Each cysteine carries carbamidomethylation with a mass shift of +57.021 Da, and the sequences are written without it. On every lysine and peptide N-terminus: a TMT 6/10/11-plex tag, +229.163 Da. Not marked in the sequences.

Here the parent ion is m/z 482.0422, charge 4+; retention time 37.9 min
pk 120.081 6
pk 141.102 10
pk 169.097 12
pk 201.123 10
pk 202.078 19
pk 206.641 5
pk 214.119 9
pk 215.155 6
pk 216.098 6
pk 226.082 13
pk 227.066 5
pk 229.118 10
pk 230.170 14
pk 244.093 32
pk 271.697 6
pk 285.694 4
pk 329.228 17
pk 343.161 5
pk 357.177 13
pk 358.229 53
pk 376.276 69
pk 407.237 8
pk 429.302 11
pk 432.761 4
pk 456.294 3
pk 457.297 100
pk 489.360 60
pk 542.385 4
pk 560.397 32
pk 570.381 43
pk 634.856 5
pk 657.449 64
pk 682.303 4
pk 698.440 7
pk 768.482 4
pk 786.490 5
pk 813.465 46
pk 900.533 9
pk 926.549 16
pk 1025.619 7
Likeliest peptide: QVIQDLVNEPALK
Confidence: very strong, 99%
Mods: only the fixed ones; Formula: C81[13C]8H151N19[15N]2O25; Calculated mass: 1924.1399 Da; Matched intensity: 88%; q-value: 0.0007; Source protein: Endonuclease (EU348_17625, A0A411DRA8); Measured neutral mass: 1924.140 Da
Assignments:
pk 120.081 6 [none]
pk 141.102 10 [int PA-28]
pk 169.097 12 [int PA]
pk 201.123 10 [int DL-28]
pk 202.078 19 [none]
pk 206.641 5 [none]
pk 214.119 9 [int VN]
pk 215.155 6 [none]
pk 216.098 6 [int QD-28]
pk 226.082 13 [none]
pk 227.066 5 [none]
pk 229.118 10 [int DL]
pk 230.170 14 [tag ion]
pk 244.093 32 [int QD]
pk 271.697 6 [none]
pk 285.694 4 [none]
pk 329.228 17 [y4(2+)]
pk 343.161 5 [int VNE]
pk 357.177 13 [int IQD]
pk 358.229 53 [b1]
pk 376.276 69 [y1]
pk 407.237 8 [none]
pk 429.302 11 [a2]
pk 432.761 4 [none]
pk 456.294 3 [none]
pk 457.297 100 [b2]
pk 489.360 60 [y2]
pk 542.385 4 [a3]
pk 560.397 32 [y3]
pk 570.381 43 [b3]
pk 634.856 5 [none]
pk 657.449 64 [y4]
pk 682.303 4 [none]
pk 698.440 7 [b4]
pk 768.482 4 [y5-18]
pk 786.490 5 [y5]
pk 813.465 46 [b5]
pk 900.533 9 [y6]
pk 926.549 16 [b6]
pk 1025.619 7 [b7]

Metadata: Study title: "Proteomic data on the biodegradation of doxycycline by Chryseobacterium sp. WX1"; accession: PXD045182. The biological material was derived from Chryseobacterium sp. P567. Sample conditions: strain: WX1; material: cells; time: 24 h; medium: doxycycline degradation medium. Digestion protease: trypsin. Instrument: Orbitrap Exploris 480, HCD.